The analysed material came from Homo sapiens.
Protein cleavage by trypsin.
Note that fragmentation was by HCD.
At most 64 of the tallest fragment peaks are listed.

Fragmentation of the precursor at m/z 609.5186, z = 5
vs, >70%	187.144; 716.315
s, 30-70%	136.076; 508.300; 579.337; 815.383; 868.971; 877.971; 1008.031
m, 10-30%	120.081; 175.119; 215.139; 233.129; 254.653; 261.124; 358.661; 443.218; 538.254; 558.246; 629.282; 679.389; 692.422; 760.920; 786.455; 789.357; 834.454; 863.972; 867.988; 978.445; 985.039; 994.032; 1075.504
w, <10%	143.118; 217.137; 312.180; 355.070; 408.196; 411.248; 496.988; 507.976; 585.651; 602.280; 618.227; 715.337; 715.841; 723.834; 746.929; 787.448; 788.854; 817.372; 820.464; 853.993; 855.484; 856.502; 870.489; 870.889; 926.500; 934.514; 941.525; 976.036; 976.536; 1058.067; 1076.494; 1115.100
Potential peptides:
1) TLYTQIRNRALIQYFSPYVSADMHR (confident, 99%)
Explained intensity: 53%; Bonds covered: 13 of 24; Organism: Homo sapiens; Stretches of unproven order: T1-L2, Y3-Q13
Peak identities: 187.144 -> a2, 716.315 -> y6, 136.076 -> imm(Y), 815.383 -> y7, 558.246 -> y4, 629.282 -> y5, 443.218 -> y3, 120.081 -> imm(F), 786.455 -> b13++, 215.139 -> b2, 175.119 -> y1, 233.129 -> PY-CO internal, 867.988 -> b14++, 985.039 -> b16++, 358.661 -> y6++, 538.254 -> y9++, 261.124 -> PY internal, 1075.504 -> y9, 978.445 -> y8, 976.536 -> b16-H2O++ isotope, 976.036 -> b16-H2O++, 312.180 -> y2, 408.196 -> y7++, 941.525 -> b15++, 1115.100 -> b18++